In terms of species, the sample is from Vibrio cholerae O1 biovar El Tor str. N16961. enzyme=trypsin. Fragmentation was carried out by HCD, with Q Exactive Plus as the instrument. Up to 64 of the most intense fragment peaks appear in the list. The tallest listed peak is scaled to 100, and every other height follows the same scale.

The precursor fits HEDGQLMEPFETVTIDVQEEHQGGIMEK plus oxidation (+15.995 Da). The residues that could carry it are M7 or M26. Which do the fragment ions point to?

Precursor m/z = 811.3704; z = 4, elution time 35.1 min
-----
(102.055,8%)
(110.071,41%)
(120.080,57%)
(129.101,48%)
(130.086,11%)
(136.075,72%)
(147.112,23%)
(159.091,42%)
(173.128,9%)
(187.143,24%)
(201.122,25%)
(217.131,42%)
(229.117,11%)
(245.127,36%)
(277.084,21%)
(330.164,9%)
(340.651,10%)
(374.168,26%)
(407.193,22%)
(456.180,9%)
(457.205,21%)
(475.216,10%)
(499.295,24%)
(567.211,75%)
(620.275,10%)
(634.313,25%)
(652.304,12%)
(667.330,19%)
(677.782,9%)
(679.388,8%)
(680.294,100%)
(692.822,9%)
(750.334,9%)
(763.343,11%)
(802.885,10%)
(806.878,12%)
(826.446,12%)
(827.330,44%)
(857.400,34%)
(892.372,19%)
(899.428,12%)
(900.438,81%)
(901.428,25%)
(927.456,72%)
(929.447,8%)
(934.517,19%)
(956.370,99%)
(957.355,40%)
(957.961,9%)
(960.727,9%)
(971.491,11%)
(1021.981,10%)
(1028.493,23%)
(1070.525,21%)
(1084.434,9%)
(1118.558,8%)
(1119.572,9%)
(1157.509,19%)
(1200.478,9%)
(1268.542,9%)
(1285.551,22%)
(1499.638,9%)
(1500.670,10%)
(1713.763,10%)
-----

A fit to b7 at 827.330, y15^2 at 857.400 and b8 at 956.370 is obtained with M7 and not with M26. The site of modification is M7; the peptide is HEDGQLM[Oxidation]EPFETVTIDVQEEHQGGIMEK.

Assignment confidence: high
Fragment annotation: y1 147.112, y3 407.193, y6 634.313, y8 899.428, y10 1157.509, y12^2 692.822, y13^2 750.334, y14^2 806.878, y15^2 857.400, y18^2 1021.981, b5 567.211, b6 680.294, b6^2 340.651, b7 827.330, b8 956.370, b10 1200.478, y1-H2O 129.101, y1-NH3 130.086, y11-NH3 1268.542, b8-CH4SO 892.372, a6 652.304, int TV-CO 173.128, int TV 201.122, int PF-CO 217.131, int ID 229.117, int PF 245.127, int M[Oxidation]E 277.084, int ETV 330.164, int EPF 374.168, int PFET 475.216, Imm-E 102.055, Imm-H 110.071, Imm-F 120.080